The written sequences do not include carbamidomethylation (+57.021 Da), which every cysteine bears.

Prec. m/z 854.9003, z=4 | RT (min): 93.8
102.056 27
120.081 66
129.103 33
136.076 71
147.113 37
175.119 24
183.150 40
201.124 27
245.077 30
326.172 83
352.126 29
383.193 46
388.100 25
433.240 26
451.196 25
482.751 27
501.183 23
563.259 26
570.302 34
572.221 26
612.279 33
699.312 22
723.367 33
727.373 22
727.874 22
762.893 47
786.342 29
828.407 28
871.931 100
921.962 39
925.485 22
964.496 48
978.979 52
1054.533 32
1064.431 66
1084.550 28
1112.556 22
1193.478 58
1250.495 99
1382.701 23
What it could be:
  (+42.01)-TSPHFSSYDEGPLDVSMAATNLENQLHSAQK | 99%
Mods: acetylation on the N-terminus; Intensity explained: 73%; From protein: Coiled-coil domain-containing protein 92 (CCDC92, Q53HC0); Residues: 2-32; Neutral mass: 3415.572 Da
Ion assignments:
102.056 27 imm(E)
120.081 66 imm(F)
129.103 33 y1-H2O
136.076 71 imm(Y)
147.113 37 y1
175.119 24 unknown
183.150 40 unknown
201.124 27 unknown
245.077 30 int. DE
326.172 83 int. PLD
352.126 29 unknown
383.193 46 int. GPLD
388.100 25 unknown
433.240 26 y4
451.196 25 unknown
482.751 27 unknown
501.183 23 unknown
563.259 26 unknown
570.302 34 y5
572.221 26 unknown
612.279 33 b5
699.312 22 b6
723.367 33 unknown
727.373 22 y13^2+
727.874 22 y13^2+ isotope
762.893 47 y14^2+
786.342 29 b7
828.407 28 y15^2+
871.931 100 y16^2+
921.962 39 unknown
925.485 22 y8
964.496 48 unknown
978.979 52 y18^2+
1054.533 32 y9
1064.431 66 b9
1084.550 28 unknown
1112.556 22 y21^2+
1193.478 58 b10
1250.495 99 b11
1382.701 23 y12

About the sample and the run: Species sampled: Homo sapiens. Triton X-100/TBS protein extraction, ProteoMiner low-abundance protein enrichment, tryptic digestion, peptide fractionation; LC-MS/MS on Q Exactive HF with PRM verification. enzyme=trypsin. Note that fragmentation was by HCD.